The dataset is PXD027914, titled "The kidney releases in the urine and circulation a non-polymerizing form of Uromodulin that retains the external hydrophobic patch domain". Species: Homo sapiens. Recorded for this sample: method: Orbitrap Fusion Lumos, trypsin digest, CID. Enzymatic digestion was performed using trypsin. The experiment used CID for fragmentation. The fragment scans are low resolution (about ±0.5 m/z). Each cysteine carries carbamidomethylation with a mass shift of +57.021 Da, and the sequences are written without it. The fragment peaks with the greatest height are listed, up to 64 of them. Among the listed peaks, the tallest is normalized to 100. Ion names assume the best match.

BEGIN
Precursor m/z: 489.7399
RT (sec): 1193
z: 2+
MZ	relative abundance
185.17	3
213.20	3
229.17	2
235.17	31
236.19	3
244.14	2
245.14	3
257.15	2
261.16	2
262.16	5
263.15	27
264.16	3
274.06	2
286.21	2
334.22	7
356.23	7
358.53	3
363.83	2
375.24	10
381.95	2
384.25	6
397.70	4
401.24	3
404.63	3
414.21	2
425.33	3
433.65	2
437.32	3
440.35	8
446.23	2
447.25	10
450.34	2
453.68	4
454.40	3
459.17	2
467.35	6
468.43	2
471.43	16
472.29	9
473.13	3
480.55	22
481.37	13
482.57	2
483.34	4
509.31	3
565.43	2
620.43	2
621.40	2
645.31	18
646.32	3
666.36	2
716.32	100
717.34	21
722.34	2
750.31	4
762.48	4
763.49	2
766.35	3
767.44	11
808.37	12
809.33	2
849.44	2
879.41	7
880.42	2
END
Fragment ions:
  262.16 y2
  620.43 b5
  454.40 y4-H2O
  716.32 y6-H2O
  480.55 precursor-H2O++
Candidate: (+42.01)-MADFLPSR [fair]
Measured neutral mass: 977.465 Da